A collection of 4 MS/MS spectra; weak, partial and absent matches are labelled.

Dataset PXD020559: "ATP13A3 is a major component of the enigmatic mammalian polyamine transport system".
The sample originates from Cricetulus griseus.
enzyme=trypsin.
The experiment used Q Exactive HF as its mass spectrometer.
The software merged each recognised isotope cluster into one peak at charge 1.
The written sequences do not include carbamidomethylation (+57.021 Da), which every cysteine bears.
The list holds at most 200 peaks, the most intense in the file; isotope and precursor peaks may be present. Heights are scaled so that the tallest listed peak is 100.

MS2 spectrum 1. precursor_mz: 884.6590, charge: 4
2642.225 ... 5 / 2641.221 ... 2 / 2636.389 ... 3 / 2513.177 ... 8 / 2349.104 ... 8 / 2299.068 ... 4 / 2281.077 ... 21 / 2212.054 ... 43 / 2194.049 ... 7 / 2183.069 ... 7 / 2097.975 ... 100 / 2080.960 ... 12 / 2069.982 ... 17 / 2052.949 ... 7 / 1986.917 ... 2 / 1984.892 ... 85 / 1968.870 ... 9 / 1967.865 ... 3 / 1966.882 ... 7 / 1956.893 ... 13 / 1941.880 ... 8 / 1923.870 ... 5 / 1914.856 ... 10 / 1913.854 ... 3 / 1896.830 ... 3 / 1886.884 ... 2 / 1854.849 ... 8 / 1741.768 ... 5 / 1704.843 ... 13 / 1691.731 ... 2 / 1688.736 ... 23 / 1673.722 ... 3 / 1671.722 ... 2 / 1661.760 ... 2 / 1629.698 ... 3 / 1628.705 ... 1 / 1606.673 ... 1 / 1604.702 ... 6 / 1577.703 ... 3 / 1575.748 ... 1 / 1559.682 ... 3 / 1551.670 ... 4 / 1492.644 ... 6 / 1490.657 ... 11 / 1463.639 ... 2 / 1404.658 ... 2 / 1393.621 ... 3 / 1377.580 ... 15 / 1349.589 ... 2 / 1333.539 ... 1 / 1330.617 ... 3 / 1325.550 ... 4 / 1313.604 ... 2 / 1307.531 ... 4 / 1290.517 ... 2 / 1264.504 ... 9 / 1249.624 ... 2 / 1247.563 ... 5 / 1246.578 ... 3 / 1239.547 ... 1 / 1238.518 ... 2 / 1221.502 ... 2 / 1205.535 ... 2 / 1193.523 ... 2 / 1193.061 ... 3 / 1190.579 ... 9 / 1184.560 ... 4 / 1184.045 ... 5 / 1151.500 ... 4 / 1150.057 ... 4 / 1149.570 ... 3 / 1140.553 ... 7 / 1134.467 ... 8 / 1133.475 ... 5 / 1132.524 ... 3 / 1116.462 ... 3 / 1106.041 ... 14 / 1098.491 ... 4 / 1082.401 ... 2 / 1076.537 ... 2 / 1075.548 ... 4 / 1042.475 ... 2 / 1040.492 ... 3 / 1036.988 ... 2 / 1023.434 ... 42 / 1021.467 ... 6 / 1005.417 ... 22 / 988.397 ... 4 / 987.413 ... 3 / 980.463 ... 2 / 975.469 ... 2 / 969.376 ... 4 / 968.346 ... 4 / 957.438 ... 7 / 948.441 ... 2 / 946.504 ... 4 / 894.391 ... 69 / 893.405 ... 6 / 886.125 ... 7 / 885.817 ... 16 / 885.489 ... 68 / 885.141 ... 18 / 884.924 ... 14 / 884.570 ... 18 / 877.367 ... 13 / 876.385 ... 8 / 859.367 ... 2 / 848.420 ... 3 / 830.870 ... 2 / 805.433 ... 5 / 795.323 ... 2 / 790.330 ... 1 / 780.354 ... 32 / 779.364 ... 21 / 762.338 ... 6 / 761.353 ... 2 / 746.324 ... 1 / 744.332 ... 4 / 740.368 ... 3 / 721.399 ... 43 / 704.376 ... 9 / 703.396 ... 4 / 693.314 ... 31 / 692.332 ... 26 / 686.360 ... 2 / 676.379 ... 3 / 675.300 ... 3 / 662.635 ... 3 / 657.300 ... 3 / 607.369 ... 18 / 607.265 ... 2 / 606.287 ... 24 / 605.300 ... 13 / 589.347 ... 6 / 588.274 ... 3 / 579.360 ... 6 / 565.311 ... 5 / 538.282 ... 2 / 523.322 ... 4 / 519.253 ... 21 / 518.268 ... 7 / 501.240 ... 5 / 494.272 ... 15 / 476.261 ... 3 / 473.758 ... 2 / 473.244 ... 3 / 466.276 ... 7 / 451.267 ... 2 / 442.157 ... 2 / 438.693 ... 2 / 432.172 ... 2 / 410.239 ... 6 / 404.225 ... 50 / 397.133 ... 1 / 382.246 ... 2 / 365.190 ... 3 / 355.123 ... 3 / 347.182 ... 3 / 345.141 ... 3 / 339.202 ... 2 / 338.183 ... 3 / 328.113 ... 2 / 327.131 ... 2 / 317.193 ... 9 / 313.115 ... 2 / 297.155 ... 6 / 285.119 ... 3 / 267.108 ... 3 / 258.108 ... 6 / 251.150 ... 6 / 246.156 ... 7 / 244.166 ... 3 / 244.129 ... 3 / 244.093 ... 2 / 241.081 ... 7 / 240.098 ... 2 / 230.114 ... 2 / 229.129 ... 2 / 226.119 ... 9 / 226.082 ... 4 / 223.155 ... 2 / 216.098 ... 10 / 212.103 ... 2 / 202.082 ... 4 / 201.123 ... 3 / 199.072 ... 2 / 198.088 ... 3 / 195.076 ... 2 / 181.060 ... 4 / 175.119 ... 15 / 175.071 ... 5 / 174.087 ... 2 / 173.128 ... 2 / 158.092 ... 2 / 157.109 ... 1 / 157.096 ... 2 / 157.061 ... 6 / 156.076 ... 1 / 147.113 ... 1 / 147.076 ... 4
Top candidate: GVSIHLNPQEDSCNHPQALLSSQENSSSN(+0.98)SAAR (tentative, 60%); alternatively GVSIHLNPQEDSCNHPQALLSSQEN(+0.98)SSSNSAAR (speculative, 35%)
The fragments leave the site open.
Source protein: Complement C3b/C4b receptor 1 like (Cr1l, A0A8C2LIX4)
Position in protein: 395-427
Protein's organism: Cricetulus griseus
What each peak is, assuming the first:
b(19)	2097.98
b(18)	1984.89
y(9)	894.39
y(4)	404.23
b(7)	721.40
y(10)	1023.43
y(8)	780.35
y(7)	693.31
y(6)	606.29
b(15)	1688.74
y(10)-H2O	1005.42
b(21)-NH3	2281.08
y(5)	519.25
a(19)	2069.98
y(1)	175.12
b(5)	494.27
b(20) 2+	1106.04
y(9)-NH3	877.37
a(18)	1956.89
b(19)-NH3	2080.96
internal SQ	216.10
y(3)	317.19
b(7)-NH3	704.38
b(3)-H2O	226.12
b(11)	1190.58
y(9)-H2O	876.39
y(11)-NH3	1134.47
b(23)	2513.18
a(5)	466.28
b(18)-H2O	1966.88
y(2)	246.16
b(21)-H2O 2+	1140.55
b(20)-NH3	2194.05
b(17) 2+	957.44
y(8)-H2O	762.34
b(6)-H2O	589.35
internal IH	251.15
b(16) 2+	893.41
internal PQA	297.16
internal QE	258.11
internal SS-H2O	157.06
internal PQAL	410.24
y(5)-H2O	501.24
y(11)-H2O	1133.48
internal SS	175.07
b(24)	2642.23
b(22)-H2O 2+	1184.05
y(13)-H2O	1307.53
y(13)	1325.55
b(7)-H2O	703.40
internal PQALL	523.32
b(14)	1551.67
y(11)	1151.50
internal EN-H2O	226.08
b(9)	946.50
internal NS	202.08
b(10)	1075.55
internal SS-CO	147.08
y(7)-H2O	675.30
internal HLN	365.19
b(22) 2+	1193.06
internal SQ-H2O	198.09
internal SI	201.12
b(19)-H2O 2+	1040.49
internal SIH	338.18
b(5)-H2O	476.26
internal SQE	345.14
b(3)	244.13
b(17)-NH3	1896.83
y(6)-H2O	588.27
b(17)	1913.85
internal QE-H2O	240.10
y(12)-NH3	1221.50
internal SSQE	432.17
internal SAA	230.11
internal NS-CO	174.09
y(2)-NH3	229.13
b(10) 2+	538.28
internal NP	212.10
internal IH-CO	223.16
b(26) 3+	948.44
b(4)-H2O	339.20
y(12)	1238.52
b(9) 2+	473.76
internal SQE-H2O	327.13
b(15)-NH3	1671.72
internal SI-CO	173.13
y(9)-H2O 2+	438.69
internal SIHL	451.27
internal EN	244.09
y(1)-NH3	158.09
b(2)	157.10
y(1)-H2O	157.11

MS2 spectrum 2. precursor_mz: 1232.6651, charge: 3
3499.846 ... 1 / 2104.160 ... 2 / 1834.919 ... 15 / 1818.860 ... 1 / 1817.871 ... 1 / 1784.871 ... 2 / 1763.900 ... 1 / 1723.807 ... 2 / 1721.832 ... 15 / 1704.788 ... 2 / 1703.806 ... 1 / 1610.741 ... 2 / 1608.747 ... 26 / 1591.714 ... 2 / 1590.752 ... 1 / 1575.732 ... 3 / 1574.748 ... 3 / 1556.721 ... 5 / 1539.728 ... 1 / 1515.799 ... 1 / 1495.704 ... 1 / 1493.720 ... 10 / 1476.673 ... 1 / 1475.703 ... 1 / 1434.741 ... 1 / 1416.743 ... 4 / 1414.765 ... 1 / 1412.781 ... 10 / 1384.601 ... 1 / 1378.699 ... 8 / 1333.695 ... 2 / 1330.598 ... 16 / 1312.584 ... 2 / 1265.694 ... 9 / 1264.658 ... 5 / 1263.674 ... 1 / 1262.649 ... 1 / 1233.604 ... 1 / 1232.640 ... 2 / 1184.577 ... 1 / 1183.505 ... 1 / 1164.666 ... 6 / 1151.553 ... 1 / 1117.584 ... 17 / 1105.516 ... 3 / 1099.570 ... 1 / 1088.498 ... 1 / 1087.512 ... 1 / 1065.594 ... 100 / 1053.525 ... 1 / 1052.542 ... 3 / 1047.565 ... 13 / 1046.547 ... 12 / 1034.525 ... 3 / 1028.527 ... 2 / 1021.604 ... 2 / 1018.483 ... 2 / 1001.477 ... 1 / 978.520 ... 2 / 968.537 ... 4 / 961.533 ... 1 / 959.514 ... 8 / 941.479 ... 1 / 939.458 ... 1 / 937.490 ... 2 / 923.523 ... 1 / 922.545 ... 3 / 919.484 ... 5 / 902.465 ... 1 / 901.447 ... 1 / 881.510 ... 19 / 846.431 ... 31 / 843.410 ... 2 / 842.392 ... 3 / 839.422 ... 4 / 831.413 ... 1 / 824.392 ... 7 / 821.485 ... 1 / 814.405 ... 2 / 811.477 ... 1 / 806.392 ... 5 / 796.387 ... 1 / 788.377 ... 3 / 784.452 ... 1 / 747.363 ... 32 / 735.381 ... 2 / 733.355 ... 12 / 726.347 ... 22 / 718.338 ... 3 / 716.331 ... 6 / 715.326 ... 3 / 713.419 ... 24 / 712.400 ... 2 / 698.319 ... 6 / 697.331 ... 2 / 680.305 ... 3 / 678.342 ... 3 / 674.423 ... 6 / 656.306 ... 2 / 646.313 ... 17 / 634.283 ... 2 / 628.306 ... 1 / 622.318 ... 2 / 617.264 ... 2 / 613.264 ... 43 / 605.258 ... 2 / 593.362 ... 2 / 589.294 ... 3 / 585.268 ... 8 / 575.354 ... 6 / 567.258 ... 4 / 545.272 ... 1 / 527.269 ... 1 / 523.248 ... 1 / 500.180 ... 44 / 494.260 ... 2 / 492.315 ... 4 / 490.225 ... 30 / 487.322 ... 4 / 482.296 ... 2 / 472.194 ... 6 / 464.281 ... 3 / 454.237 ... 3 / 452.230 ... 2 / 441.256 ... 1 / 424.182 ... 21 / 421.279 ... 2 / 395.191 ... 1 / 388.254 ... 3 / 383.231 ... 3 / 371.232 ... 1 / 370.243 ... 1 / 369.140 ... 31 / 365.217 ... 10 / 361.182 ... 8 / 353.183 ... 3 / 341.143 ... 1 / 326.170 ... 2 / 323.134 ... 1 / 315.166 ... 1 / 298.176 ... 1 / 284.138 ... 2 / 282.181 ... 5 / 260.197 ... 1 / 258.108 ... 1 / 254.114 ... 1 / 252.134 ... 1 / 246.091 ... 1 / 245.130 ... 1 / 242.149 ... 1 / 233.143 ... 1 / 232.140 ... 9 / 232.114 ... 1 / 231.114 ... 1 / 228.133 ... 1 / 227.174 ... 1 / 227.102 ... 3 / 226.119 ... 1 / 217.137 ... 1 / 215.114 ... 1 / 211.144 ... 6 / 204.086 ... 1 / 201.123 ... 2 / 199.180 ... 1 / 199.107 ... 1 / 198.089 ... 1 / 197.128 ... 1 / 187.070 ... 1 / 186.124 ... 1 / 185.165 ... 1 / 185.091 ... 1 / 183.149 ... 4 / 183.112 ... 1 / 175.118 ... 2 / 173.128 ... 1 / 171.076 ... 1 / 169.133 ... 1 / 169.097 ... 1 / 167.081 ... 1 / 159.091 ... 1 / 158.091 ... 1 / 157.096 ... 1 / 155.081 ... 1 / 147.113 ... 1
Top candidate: TSSLMNVPSTSPWSVPLP(+15.99)LATVFTVPSPAPEVQLK via the M+2 peak (tentative, 60%); alternatively TSSLMNVPSTSPWSVP(+15.99)LPLATVFTVPSPAPEVQLK via the M+2 peak (speculative, 25%)
The fragments leave the site open.
What each peak is, assuming the first:
y(10)	1065.59
y(6)	713.42
y(8)	881.51
y(10)-H2O	1047.57
b(7)	733.36
y(13)	1412.78
y(12)	1265.69
y(11)	1164.67
b(7)-NH3	716.33
b(15)-H2O	1556.72
y(9)	968.54
y(4)	487.32
b(15)	1574.75
b(11)	1105.52
internal PSPA	353.18
y(3)	388.25
b(17)	1784.87
internal PEV	326.17
internal PAPEVQ	622.32
b(6)-NH3	617.26
internal PAPEV	494.26
internal PSTSPW	656.31
b(6)	634.28
b(10)	1018.48
internal PAPE	395.19
y(3)-NH3	371.23
y(8) 2+	441.26
b(3)-H2O	258.11
y(3)-H2O	370.24
b(11)-NH3	1088.50
y(2)	260.20
internal P(+15.99)LA	298.18
b(11)-H2O	1087.51
b(2)-H2O	171.08
W immonium	159.09
y(7)	784.45
y(1)	147.11

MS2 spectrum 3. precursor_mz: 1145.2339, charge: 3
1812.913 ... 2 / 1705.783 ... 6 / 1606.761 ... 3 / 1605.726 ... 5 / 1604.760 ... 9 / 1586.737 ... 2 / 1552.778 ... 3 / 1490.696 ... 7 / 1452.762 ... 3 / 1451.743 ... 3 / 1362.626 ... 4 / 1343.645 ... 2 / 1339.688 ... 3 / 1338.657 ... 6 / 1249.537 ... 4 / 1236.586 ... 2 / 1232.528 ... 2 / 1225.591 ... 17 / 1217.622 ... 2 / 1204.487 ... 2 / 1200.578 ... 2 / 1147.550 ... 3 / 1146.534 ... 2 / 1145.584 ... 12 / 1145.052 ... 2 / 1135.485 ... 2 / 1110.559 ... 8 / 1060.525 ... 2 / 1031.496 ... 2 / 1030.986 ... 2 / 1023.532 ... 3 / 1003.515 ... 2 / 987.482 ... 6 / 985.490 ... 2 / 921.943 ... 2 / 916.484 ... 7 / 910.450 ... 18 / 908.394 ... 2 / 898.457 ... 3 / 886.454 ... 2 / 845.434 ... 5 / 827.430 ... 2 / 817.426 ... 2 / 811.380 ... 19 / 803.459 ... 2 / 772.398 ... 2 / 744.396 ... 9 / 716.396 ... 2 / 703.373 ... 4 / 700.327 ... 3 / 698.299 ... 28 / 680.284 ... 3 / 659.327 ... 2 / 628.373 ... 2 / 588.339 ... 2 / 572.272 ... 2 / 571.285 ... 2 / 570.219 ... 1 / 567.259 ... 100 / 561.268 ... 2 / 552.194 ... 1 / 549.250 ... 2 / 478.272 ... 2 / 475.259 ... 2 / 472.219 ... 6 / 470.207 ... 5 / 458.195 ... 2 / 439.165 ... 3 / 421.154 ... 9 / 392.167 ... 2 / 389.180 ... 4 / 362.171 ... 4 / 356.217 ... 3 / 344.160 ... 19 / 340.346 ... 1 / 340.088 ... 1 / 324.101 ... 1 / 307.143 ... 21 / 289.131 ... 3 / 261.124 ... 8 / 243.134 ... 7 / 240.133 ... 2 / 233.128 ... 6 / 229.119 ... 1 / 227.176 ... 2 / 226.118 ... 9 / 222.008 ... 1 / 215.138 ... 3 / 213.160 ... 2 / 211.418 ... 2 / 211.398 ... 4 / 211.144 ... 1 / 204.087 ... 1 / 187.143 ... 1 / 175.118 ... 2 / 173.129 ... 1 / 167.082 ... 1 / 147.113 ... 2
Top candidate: LELPQYTASGSDVENP(+15.99)YTLIDSLVLMPYCK via the M+1 peak (firm, 99%)
Monoisotopic mass: 3431.6517 Da
What each peak is:
y(4)	567.26
y(5)	698.30
y(2)	307.14
y(6)	811.38
y(7)	910.45
y(10)	1225.59
internal PYC	421.15
internal PQ	226.12
b(6)	744.40
b(15)	1604.76
y(9)	1110.56
internal PY	261.12
b(2)	243.13
b(14)	1490.70
b(8)	916.48
internal PY-CO	233.13
y(11)	1338.66
y(3)	470.21
b(7)	845.43
internal PQY	389.18
y(12)	1451.74
b(8)-H2O	898.46
b(3)	356.22
a(2)	215.14
y(8)	1023.53
y(2)-H2O	289.13
b(11)	1147.55
b(9)-H2O	985.49
b(15)-H2O	1586.74
y(1)	147.11
b(10)	1060.53
b(7)-H2O	827.43
b(9)	1003.52
a(6)	716.40
internal LI	227.18
internal PQYTA	561.27
b(13)-H2O	1343.65
internal LV	213.16
y(4)-H2O	549.25
internal MPYC	552.19
internal LP	211.14
internal YC	324.10
internal VE	229.12

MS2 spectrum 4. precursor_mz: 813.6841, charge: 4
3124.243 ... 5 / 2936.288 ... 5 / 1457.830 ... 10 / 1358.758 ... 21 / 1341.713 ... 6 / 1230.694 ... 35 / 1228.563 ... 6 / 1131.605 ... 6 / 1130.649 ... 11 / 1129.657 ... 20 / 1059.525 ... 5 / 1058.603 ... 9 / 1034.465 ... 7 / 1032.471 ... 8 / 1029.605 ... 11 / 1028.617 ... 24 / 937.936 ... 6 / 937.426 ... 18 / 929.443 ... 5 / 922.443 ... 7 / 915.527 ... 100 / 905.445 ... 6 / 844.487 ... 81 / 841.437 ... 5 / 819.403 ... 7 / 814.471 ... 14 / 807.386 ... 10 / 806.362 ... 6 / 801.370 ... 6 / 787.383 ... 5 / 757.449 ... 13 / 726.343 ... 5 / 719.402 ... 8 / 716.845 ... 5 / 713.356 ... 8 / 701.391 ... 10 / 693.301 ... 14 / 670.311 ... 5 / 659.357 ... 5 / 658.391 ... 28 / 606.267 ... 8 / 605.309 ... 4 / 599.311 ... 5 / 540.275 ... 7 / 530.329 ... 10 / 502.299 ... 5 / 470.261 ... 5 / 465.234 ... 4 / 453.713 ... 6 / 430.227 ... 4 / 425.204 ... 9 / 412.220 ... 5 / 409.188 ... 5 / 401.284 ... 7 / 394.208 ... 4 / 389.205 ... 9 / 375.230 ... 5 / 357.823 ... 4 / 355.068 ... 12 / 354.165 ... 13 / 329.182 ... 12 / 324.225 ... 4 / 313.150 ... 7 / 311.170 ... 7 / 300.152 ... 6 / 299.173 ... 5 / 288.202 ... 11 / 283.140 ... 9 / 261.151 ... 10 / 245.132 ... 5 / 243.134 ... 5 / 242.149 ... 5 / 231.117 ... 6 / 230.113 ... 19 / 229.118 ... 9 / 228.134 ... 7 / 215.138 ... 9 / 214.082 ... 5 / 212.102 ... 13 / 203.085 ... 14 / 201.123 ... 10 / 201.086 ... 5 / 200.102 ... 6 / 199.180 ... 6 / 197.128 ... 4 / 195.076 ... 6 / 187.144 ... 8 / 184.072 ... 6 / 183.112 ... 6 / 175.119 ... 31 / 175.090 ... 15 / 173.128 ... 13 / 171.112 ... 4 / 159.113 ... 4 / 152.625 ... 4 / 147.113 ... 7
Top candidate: M(+15.99)ASSLSELSGSVAQTVTQVQTTLASVQELLR via the M+1 peak (good, 85%); alternatively other (speculative, 15%)
Monoisotopic mass: 3249.6762 Da
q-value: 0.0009
What each peak is:
y(8)	915.53
y(7)	844.49
y(11)	1230.69
y(1)	175.12
y(5)	658.39
y(9)	1028.62
y(12)	1358.76
y(10)	1129.66
internal QT	230.11
internal QT-H2O	212.10
internal SL-CO	173.13
y(6)	757.45
internal QTV	329.18
y(2)	288.20
y(4)	530.33
internal SL	201.12
y(13)	1457.83
internal TL	215.14
internal TL-CO	187.14
internal QV	228.13
y(3)	401.28
internal QTV-H2O	311.17
internal AQ	200.10
y(12)-NH3	1341.71
internal SL-H2O	183.11
internal QT 13C	231.12
internal VQEL	470.26
internal VAQ	299.17
internal EL	243.13
internal QTVT	430.23
internal VA	171.11
internal TL-H2O	197.13